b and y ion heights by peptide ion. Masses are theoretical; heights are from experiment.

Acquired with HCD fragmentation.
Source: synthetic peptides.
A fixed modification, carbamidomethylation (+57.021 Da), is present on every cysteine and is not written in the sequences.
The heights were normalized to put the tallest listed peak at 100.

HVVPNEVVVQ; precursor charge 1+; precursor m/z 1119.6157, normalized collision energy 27
(147.076, 2) [y1]
(237.135, 10) [b2]
(246.145, 2) [y2]
(336.203, 42) [b3]
(345.213, 2) [y3]
(444.282, 2) [y4]
(547.299, 7) [b5]
(573.324, 1) [y5]
(676.341, 25) [b6]
(775.410, 55) [b7]
(784.420, 100) [y7]
(874.478, 77) [b8]
(883.488, 28) [y8]
(973.547, 85) [b9]

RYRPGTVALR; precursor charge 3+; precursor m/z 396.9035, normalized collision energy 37
(175.119, 100) [y1]
(238.640, 21) [b3^2]
(288.203, 20) [y2]
(320.172, 29) [b2]
(359.240, 82) [y3]
(366.201, 16) [b6^2]
(415.735, 31) [b7^2]
(435.269, 9) [y8^2]
(451.254, 45) [b8^2]
(458.309, 43) [y4]
(507.796, 9) [b9^2]
(516.801, 46) [y9^2]
(559.356, 23) [y5]
(616.378, 35) [y6]
(713.430, 56) [y7]
(830.463, 6) [b7]

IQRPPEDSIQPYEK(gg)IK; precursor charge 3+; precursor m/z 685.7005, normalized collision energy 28
(147.113, 3) [y1]
(242.150, 6) [b2]
(260.197, 1) [y2]
(398.251, 6) [b3]
(418.717, 2) [b7^2]
(446.250, 28) [y6^2]
(462.233, 19) [b8^2]
(502.335, 4) [y3]
(510.280, 4) [y7^2]
(518.775, 11) [b9^2]
(582.804, 16) [b10^2]
(631.377, 7) [y4]
(721.399, 3) [b6]
(794.441, 9) [y5]
(829.425, 2) [y13^2]
(836.426, 8) [b7]
(891.493, 100) [y6]
(907.476, 3) [y14^2]
(923.458, 37) [b8]
(971.505, 2) [y15^2]
(1019.552, 8) [y7]
(1036.542, 28) [b9]
(1164.601, 16) [b10]

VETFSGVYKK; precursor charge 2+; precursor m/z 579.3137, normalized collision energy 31
(147.113, 25) [y1]
(229.118, 66) [b2]
(275.208, 6) [y2]
(330.166, 13) [b3]
(414.734, 4) [y7^2]
(438.271, 10) [y3]
(465.258, 25) [y8^2]
(529.779, 14) [y9^2]
(594.361, 12) [y5]
(681.393, 38) [y6]
(828.461, 34) [y7]
(929.509, 100) [y8]
(1058.552, 20) [y9]

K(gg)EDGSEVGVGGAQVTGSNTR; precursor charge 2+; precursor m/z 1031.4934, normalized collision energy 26
(276.167, 6) [y2]
(372.188, 14) [b2]
(487.215, 17) [b3]
(534.263, 27) [y5]
(631.268, 6) [b5]
(635.311, 38) [y6]
(734.379, 14) [y7]
(760.311, 25) [b6]
(859.379, 53) [b7]
(862.438, 16) [y8]
(916.401, 10) [b8]
(933.475, 7) [y9]
(990.496, 12) [y10]
(1015.469, 54) [b9]
(1047.518, 100) [y11]
(1072.491, 14) [b10]
(1129.512, 5) [b11]
(1146.586, 17) [y12]
(1200.549, 10) [b12]
(1203.608, 90) [y13]
(1302.676, 27) [y14]
(1427.676, 19) [b14]
(1431.719, 14) [y15]
(1528.724, 9) [b15]
(1575.772, 11) [y17]
(1690.799, 12) [y18]

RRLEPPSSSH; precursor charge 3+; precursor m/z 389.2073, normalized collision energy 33
(156.077, 100) [y1]
(157.108, 9) [b2^2]
(213.650, 4) [b3^2]
(243.109, 11) [y2]
(278.172, 38) [b4^2]
(306.143, 10) [y6^2]
(326.698, 23) [b5^2]
(375.224, 8) [b6^2]
(417.173, 7) [y4]
(418.741, 21) [b7^2]
(426.294, 6) [b3]
(462.257, 24) [b8^2]
(505.773, 21) [b9^2]
(514.226, 19) [y5]
(555.336, 12) [b4]
(611.278, 20) [y6]

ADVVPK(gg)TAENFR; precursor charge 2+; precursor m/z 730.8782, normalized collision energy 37
(175.119, 7) [y1]
(187.071, 8) [b2]
(286.140, 32) [b3]
(322.187, 3) [y2]
(436.230, 7) [y3]
(490.251, 3) [y7^2]
(538.778, 51) [y8^2]
(565.273, 4) [y4]
(588.312, 1) [y9^2]
(636.310, 10) [y5]
(737.358, 36) [y6]
(979.496, 16) [y7]
(1076.548, 100) [y8]
(1175.617, 7) [y9]

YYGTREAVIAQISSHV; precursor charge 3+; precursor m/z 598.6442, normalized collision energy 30
(118.086, 15) [y1]
(255.145, 39) [y2]
(327.134, 11) [b2]
(335.680, 6) [y6^2]
(342.177, 19) [y3]
(421.196, 14) [b7^2]
(429.209, 62) [y4]
(470.730, 13) [b8^2]
(527.272, 10) [b9^2]
(542.293, 56) [y5]
(562.790, 5) [b10^2]
(670.352, 35) [y6]
(734.399, 92) [y14^2]
(741.389, 78) [y7]
(815.931, 29) [y15^2]
(841.384, 30) [b7]
(854.473, 20) [y8]
(940.452, 100) [b8]
(953.541, 6) [y9]
(1053.536, 25) [b9]
(1124.573, 13) [b10]
(1252.632, 10) [b11]